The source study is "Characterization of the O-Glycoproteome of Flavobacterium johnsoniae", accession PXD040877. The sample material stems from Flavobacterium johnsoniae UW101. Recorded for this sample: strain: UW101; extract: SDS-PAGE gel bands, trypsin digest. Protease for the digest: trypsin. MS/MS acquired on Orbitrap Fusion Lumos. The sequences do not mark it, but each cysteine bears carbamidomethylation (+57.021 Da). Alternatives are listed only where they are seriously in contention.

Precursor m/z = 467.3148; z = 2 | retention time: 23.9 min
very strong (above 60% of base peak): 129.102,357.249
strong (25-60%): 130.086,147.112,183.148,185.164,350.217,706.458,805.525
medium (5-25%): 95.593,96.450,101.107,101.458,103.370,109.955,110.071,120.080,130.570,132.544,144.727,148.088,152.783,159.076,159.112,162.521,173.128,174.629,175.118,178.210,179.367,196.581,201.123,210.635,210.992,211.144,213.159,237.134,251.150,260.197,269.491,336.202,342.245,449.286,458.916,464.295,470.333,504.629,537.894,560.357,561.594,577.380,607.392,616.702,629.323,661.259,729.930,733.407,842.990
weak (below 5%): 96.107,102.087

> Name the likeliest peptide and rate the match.
KVVHLPLK
Posterior probability: 0.99

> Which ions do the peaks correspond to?
101.107 a(1) | 110.071 immonium H | 129.102 y(1)-H2O | 130.086 y(1)-NH3 | 147.112 y(1) | 211.144 b(2)-NH3 | 260.197 y(2) | 336.202 int VVH | 350.217 int VHL | 357.249 y(3) | 449.286 int VVHL | 464.295 b(4) | 470.333 y(4) | 560.357 b(5)-NH3 | 577.380 b(5) | 607.392 y(5) | 706.458 y(6) | 805.525 y(7)